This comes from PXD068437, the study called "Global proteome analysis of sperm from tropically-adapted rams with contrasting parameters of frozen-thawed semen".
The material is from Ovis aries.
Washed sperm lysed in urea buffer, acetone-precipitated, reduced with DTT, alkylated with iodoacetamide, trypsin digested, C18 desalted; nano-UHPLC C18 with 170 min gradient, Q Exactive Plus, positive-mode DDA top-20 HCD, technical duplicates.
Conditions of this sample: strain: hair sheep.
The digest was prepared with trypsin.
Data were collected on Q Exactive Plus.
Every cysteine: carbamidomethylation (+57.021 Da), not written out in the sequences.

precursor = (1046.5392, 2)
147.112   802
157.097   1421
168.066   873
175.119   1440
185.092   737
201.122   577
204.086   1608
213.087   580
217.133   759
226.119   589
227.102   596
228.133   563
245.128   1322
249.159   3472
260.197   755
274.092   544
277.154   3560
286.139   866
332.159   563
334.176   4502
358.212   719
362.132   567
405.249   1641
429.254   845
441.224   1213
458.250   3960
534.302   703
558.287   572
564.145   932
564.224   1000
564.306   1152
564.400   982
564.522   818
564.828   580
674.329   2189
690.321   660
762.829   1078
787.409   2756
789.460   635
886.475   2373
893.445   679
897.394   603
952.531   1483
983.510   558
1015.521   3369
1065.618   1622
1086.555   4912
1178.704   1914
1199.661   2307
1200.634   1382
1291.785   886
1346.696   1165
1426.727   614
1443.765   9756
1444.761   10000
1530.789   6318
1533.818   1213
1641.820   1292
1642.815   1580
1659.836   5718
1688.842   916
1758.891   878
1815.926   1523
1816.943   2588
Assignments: 175.119 y_1, 458.250 y_3, 674.329 y_5, 787.409 y_6, 886.475 y_7, 1015.521 y_8, 1086.555 y_9, 1346.696 y_11, 1443.765 y_12, 1530.789 y_13, 1659.836 y_14, 1758.891 y_15, 1815.926 y_16, 277.154 b_2, 334.176 b_3, 893.445 b_8, 441.224 y_3-NH3, 1426.727 y_12-NH3, 1641.820 y_14-H2O, 1642.815 y_14-NH3, 249.159 a_2, 157.097 internal GV, 185.092 internal SP, 201.122 internal LS, 217.133 internal PF-CO, 227.102 internal EP, 245.128 internal PF, 286.139 internal GVE, 332.159 internal SPF, 358.212 internal PFL, 558.287 internal PFLAE, 1444.761 y_12 13C, 1816.943 y_16 13C
Peptide matches:
- YLGVESPFLAEVLSEPWR, probability 99%
Chemical formula: C99H146N22O28
Calculated mass: 2091.0677 Da
Share of listed intensity explained: 73%
Cleavages seen: 14 of 17
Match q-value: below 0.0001
Order taken from the database: Y1-L2, S14-E15, P16-W17